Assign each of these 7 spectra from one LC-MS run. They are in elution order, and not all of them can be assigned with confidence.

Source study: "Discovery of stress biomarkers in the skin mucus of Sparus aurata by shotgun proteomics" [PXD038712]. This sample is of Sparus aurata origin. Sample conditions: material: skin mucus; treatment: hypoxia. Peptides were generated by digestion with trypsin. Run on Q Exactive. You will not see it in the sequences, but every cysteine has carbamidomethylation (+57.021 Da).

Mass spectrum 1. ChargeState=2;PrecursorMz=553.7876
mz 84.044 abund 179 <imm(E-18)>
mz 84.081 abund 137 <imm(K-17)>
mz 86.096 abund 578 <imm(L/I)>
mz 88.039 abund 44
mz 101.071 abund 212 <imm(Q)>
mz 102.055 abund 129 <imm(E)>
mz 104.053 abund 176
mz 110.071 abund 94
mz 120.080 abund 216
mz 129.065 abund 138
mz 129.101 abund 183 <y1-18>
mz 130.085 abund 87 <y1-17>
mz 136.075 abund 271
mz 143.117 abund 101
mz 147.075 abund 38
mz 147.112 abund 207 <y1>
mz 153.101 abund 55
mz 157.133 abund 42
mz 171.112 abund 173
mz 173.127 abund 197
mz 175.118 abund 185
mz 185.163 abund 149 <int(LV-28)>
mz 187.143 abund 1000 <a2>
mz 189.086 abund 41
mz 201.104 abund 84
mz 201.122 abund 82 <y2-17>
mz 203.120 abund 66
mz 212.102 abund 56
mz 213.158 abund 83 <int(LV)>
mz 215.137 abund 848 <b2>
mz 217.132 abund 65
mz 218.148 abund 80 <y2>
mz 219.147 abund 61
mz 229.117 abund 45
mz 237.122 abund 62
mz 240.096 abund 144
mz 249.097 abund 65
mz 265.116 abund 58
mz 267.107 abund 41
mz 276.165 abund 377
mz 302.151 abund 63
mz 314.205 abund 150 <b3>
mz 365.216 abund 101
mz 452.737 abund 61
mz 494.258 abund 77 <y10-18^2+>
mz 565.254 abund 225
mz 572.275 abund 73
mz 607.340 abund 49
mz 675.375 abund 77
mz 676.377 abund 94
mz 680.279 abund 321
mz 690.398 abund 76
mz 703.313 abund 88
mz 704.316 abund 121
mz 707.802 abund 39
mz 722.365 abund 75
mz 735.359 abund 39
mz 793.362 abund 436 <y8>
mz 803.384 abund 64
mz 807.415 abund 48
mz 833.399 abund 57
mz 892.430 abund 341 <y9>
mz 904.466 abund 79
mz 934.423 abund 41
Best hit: TLVSQGESSAK
ID confidence: outside chance, 30%
Observed mass: 1105.561 Da

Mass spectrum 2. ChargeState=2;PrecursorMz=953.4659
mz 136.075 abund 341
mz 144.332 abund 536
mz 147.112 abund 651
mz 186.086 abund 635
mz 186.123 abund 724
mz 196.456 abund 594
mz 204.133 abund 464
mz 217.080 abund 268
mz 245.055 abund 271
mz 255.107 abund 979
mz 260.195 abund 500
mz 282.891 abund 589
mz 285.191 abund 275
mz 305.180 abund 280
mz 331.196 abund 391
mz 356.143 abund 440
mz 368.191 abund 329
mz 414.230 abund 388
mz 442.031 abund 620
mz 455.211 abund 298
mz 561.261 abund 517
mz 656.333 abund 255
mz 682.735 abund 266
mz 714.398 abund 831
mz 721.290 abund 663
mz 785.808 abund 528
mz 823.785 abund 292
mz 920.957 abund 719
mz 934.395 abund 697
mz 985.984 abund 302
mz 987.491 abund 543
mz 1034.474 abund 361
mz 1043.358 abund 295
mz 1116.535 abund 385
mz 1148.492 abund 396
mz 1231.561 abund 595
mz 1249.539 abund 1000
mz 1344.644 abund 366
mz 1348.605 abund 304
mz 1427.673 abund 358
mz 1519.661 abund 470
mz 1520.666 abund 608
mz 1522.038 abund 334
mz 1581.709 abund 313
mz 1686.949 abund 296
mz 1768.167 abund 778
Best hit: unidentified
Observed mass: 1904.917 Da

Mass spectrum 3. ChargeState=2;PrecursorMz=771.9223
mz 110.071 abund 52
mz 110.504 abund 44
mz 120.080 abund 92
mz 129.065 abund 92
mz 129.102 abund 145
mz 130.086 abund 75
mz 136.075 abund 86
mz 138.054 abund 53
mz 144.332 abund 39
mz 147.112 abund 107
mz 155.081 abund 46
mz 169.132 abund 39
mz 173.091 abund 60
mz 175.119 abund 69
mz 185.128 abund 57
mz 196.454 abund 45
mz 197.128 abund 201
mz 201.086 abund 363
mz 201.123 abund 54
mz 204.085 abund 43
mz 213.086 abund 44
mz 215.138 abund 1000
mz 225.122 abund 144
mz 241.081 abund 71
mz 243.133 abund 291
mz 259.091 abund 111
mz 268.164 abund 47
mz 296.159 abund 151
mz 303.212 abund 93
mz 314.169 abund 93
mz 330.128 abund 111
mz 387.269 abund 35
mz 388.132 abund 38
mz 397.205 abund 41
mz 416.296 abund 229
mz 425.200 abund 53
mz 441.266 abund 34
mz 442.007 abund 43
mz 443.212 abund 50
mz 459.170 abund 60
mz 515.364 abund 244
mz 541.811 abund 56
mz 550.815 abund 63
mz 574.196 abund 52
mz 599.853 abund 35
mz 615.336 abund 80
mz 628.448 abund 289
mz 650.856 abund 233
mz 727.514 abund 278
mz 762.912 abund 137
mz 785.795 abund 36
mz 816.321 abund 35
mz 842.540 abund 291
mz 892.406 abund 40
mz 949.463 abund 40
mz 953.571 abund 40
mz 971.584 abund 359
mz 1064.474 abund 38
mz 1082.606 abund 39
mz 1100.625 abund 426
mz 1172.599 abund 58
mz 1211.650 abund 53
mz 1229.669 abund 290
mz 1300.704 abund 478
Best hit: unidentified
Observed mass: 1541.830 Da

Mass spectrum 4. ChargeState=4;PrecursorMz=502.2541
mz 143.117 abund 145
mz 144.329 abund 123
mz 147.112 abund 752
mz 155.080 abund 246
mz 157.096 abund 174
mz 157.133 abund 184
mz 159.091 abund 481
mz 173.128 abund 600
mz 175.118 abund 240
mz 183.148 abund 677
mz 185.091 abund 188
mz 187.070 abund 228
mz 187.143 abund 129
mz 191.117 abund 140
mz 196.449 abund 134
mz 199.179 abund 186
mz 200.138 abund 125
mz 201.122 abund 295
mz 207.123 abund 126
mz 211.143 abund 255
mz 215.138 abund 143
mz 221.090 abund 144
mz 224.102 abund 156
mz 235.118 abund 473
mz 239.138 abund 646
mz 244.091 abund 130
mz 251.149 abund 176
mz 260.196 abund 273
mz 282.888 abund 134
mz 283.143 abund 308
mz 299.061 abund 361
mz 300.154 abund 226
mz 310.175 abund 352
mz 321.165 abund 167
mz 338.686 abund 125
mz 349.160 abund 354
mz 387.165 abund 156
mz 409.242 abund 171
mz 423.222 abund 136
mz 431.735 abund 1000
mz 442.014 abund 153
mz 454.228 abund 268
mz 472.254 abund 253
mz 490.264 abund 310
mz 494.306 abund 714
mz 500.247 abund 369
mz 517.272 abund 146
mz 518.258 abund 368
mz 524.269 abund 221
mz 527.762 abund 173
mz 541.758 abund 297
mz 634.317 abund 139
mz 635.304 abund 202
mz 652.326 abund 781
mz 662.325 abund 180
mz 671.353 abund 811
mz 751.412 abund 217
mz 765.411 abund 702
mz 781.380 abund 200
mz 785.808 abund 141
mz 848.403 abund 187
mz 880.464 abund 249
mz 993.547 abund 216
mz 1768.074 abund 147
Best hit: unassigned
Observed mass: 2004.987 Da

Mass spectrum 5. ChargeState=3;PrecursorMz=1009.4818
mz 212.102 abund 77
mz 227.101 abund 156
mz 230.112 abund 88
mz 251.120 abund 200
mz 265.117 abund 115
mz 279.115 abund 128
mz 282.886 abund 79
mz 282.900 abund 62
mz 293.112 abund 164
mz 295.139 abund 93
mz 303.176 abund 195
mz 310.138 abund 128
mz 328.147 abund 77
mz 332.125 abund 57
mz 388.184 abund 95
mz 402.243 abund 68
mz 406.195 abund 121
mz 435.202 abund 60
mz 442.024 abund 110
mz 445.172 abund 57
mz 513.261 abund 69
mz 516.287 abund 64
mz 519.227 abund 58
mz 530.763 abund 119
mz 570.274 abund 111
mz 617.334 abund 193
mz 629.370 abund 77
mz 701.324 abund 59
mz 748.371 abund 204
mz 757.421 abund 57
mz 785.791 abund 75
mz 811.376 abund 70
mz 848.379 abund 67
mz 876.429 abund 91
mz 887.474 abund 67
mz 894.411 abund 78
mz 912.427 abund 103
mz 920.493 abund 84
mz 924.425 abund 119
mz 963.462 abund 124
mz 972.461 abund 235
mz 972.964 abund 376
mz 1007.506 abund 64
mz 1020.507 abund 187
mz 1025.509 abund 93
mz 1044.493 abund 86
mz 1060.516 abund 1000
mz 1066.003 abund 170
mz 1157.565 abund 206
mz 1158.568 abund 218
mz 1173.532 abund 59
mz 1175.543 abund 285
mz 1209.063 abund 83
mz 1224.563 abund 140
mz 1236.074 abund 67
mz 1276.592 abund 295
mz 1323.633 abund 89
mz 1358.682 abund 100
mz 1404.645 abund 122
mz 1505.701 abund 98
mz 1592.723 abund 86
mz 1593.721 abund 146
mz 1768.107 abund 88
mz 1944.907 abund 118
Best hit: not identified
Observed mass: 3025.424 Da

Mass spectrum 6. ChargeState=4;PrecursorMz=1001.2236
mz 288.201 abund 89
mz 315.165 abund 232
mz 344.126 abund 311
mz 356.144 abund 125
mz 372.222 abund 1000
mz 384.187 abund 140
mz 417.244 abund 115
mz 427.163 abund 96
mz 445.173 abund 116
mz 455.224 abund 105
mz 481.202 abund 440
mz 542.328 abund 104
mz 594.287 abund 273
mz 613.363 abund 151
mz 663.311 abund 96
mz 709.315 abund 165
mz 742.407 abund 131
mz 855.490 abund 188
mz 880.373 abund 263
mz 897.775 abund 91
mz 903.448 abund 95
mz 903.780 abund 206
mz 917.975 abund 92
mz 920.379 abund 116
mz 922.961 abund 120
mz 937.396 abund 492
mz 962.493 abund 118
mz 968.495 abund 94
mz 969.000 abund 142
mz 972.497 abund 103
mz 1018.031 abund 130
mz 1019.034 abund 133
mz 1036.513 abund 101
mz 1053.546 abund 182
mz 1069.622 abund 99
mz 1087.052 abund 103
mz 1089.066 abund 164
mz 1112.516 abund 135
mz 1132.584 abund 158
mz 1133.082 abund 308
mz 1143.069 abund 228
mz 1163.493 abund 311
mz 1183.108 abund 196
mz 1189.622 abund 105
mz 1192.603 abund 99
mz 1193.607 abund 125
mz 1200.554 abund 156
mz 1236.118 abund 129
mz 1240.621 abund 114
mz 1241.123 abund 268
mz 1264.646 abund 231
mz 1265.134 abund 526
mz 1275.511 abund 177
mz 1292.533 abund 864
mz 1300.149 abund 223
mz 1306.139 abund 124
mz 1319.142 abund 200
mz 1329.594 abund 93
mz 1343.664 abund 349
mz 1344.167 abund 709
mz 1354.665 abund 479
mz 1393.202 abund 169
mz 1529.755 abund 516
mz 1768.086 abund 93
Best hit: unknown
Observed mass: 4000.865 Da

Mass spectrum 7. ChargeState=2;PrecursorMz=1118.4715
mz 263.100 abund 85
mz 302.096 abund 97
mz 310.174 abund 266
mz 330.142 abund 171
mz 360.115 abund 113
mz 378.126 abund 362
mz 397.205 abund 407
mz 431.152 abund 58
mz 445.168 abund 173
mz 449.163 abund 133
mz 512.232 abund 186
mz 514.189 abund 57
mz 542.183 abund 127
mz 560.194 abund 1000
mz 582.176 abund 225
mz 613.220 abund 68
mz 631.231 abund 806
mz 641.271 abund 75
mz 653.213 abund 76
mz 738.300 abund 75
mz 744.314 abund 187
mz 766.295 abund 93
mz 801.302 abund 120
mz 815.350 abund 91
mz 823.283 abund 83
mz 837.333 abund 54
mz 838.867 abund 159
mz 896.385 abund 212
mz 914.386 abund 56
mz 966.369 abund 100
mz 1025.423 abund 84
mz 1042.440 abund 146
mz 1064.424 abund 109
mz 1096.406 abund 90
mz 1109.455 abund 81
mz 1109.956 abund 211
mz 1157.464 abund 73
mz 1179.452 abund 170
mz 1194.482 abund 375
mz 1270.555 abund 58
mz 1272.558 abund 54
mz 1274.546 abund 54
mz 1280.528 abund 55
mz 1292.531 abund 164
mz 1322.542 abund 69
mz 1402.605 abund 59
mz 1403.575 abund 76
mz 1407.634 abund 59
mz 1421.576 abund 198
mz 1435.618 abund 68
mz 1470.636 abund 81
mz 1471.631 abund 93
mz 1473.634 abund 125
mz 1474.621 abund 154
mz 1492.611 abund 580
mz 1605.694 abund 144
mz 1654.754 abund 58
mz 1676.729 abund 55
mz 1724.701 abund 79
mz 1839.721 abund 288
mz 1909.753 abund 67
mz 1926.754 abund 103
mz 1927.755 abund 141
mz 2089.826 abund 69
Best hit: unknown
Observed mass: 2234.928 Da